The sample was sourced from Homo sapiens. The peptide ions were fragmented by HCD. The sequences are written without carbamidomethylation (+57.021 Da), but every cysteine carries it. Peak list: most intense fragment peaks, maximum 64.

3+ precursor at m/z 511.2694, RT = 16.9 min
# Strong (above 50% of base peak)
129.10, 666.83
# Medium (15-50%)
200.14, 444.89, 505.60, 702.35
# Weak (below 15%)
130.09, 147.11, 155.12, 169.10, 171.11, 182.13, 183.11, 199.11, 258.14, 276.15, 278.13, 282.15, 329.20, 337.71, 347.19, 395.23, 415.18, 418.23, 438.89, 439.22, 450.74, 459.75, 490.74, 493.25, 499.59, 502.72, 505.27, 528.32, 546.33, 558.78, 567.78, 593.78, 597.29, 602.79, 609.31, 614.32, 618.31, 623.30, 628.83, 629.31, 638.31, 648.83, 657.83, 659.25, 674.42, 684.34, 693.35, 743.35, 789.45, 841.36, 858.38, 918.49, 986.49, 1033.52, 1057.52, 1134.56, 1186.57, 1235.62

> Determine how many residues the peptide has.
14 residues in total.

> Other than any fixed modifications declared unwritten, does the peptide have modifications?
No, none.

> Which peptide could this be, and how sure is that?
KAPTTDEDKKAAEK
Reliability: near certain, 99%

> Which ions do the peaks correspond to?
147.11	y(1) +K
276.15	y(2) +E
347.19	y(3) +A
418.23	y(4) +A
546.33	y(5) +K
674.42	y(6) +K
337.71	y(6)++
789.45	y(7) +D
395.23	y(7)++
918.49	y(8) +E
459.75	y(8)++
1033.52	y(9) +D
1134.56	y(10) +T
567.78	y(10)++
1235.62	y(11) +T
618.31	y(11)++
666.83	y(12)++ +P
444.89	y(12)+++
702.35	y(13)++ +A
200.14	b(2) +KA
614.32	b(6)
743.35	b(7) +E
858.38	b(8) +D
986.49	b(9) +K
628.83	b(12)++ +KAA
693.35	b(13)++ +E
129.10	y(1)-H2O
130.09	y(1)-NH3
258.14	y(2)-H2O
528.32	y(5)-H2O
329.20	y(6)-NH3++
450.74	y(8)-H2O++
558.78	y(10)-H2O++
609.31	y(11)-H2O++
657.83	y(12)-H2O++
182.13	b(2)-H2O
183.11	b(2)-NH3
597.29	b(6)-NH3
841.36	b(8)-NH3
684.34	b(13)-H2O++
505.27	prec-H2O+++
505.60	prec-NH3+++
169.10	int(AP)
171.11	int(PT-CO)
199.11	int(PT)
415.18	int(PTTD)